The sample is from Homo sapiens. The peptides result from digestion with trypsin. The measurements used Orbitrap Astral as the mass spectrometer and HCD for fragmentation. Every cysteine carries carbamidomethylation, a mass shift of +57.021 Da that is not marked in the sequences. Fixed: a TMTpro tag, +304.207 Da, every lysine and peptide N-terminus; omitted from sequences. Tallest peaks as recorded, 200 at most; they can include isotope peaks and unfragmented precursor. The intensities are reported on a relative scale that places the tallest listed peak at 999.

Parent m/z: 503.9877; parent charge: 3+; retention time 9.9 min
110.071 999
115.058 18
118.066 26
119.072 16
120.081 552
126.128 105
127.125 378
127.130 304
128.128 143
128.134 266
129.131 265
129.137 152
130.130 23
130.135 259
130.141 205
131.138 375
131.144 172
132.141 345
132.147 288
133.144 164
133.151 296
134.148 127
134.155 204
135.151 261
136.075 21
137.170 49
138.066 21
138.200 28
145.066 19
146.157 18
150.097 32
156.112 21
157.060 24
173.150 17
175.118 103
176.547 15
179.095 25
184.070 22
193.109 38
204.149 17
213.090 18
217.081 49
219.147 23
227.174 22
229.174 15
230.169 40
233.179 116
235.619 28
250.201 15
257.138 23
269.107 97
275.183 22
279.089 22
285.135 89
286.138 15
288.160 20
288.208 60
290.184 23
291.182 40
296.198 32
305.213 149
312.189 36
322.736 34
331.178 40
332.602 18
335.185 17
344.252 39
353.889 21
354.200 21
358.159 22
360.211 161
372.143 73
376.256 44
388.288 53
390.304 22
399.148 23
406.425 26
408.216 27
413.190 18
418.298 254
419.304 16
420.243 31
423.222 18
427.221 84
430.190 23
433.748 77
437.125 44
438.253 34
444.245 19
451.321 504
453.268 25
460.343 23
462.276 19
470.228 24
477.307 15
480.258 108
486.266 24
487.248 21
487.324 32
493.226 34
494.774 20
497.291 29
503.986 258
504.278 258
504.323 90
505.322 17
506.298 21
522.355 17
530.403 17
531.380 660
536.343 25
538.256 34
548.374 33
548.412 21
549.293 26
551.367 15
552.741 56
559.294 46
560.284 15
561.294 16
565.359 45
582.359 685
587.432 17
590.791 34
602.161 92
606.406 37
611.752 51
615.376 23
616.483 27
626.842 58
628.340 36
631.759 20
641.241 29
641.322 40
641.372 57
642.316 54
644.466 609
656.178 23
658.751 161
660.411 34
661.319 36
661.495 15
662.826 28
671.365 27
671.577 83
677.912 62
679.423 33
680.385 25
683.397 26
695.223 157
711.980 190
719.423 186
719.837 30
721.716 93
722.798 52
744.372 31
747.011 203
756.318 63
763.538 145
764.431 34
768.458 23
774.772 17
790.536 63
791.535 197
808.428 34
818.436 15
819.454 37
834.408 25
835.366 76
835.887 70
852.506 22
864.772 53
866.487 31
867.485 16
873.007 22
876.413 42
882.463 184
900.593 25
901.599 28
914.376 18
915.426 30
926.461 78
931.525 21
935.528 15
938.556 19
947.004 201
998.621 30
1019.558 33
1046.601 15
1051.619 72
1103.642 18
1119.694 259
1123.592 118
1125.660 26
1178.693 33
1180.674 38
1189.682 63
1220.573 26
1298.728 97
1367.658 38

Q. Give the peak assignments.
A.
y1: 451.321
y2: 582.359
y3: 719.423
y3++: 360.211
y4: 866.487
y4++: 433.748
b1: 418.298
b2: 531.380
b3: 644.466
b4: 791.535
a1: 390.304
a4: 763.538
parent+++: 503.986
int(LL): 227.174
int(FH-CO): 257.138
int(HM): 269.107
int(FH): 285.135
Imm-H: 110.071
Imm-F: 120.081
whole tag: 305.213
reporter ion: 126.128
reporter ion: 127.125
reporter ion: 127.130
reporter ion: 128.128
reporter ion: 128.134
reporter ion: 129.131
reporter ion: 129.137
reporter ion: 130.130
reporter ion: 130.135
reporter ion: 130.141
reporter ion: 131.138
reporter ion: 131.144
reporter ion: 132.141
reporter ion: 132.147
reporter ion: 133.144
reporter ion: 133.151
reporter ion: 134.148
reporter ion: 134.155
reporter ion: 135.151
int(FH) 13C: 286.138
b1 13C: 419.304
parent+++ 13C: 504.323
y4 13C: 867.485

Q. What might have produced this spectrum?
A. ILLFHMK
Estimated confidence: 95%
Alternative assignments: none

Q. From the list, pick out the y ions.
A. y1, y2, y3 and y4.

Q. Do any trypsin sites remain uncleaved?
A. None were missed.

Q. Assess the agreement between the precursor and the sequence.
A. Calculated m/z: 503.9872; error: +1.0 ppm.

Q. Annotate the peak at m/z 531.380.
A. m/z 531.380 = b2; the first 2 residues (IL), charge 1+.